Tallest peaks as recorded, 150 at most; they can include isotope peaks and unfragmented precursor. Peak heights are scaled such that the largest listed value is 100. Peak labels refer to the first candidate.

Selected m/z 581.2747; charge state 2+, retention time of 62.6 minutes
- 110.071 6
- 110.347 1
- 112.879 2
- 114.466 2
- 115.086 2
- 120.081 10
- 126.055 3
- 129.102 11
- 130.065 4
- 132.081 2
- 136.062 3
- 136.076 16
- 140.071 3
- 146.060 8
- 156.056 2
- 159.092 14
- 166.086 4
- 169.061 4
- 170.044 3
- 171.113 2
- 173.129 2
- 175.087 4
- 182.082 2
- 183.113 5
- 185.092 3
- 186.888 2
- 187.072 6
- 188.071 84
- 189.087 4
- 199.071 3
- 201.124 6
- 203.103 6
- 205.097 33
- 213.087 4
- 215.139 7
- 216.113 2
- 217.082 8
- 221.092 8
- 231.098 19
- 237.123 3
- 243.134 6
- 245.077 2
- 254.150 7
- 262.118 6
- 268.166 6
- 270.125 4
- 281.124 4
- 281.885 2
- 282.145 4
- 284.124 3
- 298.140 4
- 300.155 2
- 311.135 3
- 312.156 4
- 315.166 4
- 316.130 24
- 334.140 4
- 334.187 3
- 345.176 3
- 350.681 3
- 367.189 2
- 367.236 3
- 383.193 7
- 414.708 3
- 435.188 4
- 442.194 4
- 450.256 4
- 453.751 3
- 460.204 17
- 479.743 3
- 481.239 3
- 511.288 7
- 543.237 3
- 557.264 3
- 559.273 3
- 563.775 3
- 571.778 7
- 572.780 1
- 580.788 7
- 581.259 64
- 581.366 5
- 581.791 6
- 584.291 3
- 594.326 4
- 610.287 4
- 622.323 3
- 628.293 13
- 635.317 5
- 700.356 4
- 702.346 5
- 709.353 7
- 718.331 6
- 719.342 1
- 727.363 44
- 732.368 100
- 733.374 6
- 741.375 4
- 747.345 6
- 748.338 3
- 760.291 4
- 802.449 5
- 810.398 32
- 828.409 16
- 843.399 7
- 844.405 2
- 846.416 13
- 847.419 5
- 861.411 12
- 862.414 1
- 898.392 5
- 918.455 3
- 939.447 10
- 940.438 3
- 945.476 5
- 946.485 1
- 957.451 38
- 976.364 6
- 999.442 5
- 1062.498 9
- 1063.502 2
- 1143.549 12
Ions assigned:
205.097 → y1 +W
334.140 → y2 +E
435.188 → y3 +T
702.346 → y6 +PAV
945.476 → y8 +KD
217.082 → b2 +DT
345.176 → b3 +K
460.204 → b4 +D
628.293 → b6 +PA
727.363 → b7 +V
828.409 → b8 +T
414.708 → b8²⁺
957.451 → b9 +E
316.130 → y2-H2O
199.071 → b2-H2O
442.194 → b4-H2O
270.125 → b5-H2O²⁺
610.287 → b6-H2O
709.353 → b7-H2O
810.398 → b8-H2O
939.447 → b9-H2O
189.087 → a2
268.166 → int. PAV
284.124 → int. DPA
383.193 → int. DPAV
159.092 → W immonium
946.485 → y8 isotope
Best candidate: DTKDPAVTEW - very high
PTMs: none; Calculated monoisotopic mass: 1160.5350 Da; Mass error: -0.1 ppm; Bonds covered: 7 of 9; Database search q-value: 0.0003; Protein: Toll-like receptor 7 (TLR7, Q9NYK1); Taxon: Homo sapiens; Neutral mass: 1160.535 Da; Residues whose order the peaks leave open: D1-T2, P5-A6

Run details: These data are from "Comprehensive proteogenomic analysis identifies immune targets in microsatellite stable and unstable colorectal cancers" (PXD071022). Material from Homo sapiens was analysed. Experimental condition: material: primary tumor tissue (large intestine); clinical group: colorectal adenocarcinoma; extract: HLA class I peptides (W6/32 immunoprecipitation). The peptides were not produced by a protease digestion step. Instrument = Orbitrap Ascend.